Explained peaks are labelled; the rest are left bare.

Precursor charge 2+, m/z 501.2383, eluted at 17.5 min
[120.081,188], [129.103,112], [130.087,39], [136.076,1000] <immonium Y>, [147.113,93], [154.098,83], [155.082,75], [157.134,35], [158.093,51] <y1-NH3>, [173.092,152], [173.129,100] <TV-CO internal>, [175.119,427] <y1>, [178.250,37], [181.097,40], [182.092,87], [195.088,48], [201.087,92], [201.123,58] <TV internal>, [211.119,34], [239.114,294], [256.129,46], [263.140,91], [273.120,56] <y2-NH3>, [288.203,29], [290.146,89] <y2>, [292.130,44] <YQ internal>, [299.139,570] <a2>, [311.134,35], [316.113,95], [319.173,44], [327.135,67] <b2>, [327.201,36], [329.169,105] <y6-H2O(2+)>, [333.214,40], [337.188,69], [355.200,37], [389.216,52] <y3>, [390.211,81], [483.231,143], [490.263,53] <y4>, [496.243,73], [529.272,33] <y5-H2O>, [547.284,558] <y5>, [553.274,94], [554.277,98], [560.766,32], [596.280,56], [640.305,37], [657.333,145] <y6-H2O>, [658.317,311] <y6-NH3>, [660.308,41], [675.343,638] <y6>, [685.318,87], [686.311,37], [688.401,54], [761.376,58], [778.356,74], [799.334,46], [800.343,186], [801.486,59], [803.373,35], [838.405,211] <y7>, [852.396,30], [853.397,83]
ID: YYQGTVDR (very strong, 99%)
Precursor error: +0.6 ppm | Matched intensity: 58% | Bonds covered: 7 of 7 | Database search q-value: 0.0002 | Measured neutral mass: 1000.462 Da
Apparently also in the isolation window: AEDMYAGSR (2+, m/z 500.22): b2 201.087, b3 316.113, y3 319.173, y4 390.211, y5 553.274

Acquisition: Origin (species): Moorella thermoacetica ATCC 39073. Experimental condition: strain: ATCC 39073. Digestion enzyme: trypsin. Instrument used: Orbitrap Fusion Lumos. Fragmentation used: HCD.